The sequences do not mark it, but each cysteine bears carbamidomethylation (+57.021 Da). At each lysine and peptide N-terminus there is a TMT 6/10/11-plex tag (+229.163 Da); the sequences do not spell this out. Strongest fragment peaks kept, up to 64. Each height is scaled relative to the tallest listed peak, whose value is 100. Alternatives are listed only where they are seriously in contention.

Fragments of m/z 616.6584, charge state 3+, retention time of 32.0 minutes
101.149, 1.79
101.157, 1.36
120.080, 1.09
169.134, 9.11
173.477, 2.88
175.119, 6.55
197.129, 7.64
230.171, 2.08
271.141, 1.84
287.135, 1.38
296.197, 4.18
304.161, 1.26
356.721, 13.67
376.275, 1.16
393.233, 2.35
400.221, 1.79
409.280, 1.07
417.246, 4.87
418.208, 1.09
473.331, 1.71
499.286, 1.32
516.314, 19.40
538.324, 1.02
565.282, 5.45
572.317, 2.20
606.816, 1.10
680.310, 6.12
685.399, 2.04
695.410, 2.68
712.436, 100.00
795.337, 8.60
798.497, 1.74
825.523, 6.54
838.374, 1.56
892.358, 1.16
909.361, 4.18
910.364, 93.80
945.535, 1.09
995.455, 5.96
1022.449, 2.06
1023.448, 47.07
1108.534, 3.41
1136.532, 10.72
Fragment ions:
175.119	y1
304.161	y2
417.246	y3
516.314	y4
712.436	y6
356.721	y6²⁺
825.523	y7
393.233	b1
565.282	b3
680.310	b4
795.337	b5
910.364	b6
1023.448	b7
1136.532	b8
287.135	y2-NH3
400.221	y3-NH3
499.286	y4-NH3
695.410	y6-NH3
892.358	b6-H2O
995.455	a7
1108.534	a8
169.134	int. PV-CO
197.129	int. PV
296.197	int. PVV
409.280	int. LPVV
538.324	int. PVVLE
230.171	cleaved tag
Proposed sequence: YGDDDDLLPVVLER, 99%
Modifications: only the fixed ones | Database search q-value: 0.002 | Source protein: Putative aquaporin (CHLRE_12g549300v5, Q5VLJ9)

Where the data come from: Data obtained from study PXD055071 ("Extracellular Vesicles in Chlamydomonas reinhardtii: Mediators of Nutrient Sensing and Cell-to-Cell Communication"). Biological source: Chlamydomonas reinhardtii. Recorded for this sample: material: extracellular vesicles from culture medium. The enzyme used for digestion was trypsin. The peptide ions were fragmented by HCD; the mass spectrometer was Orbitrap Fusion.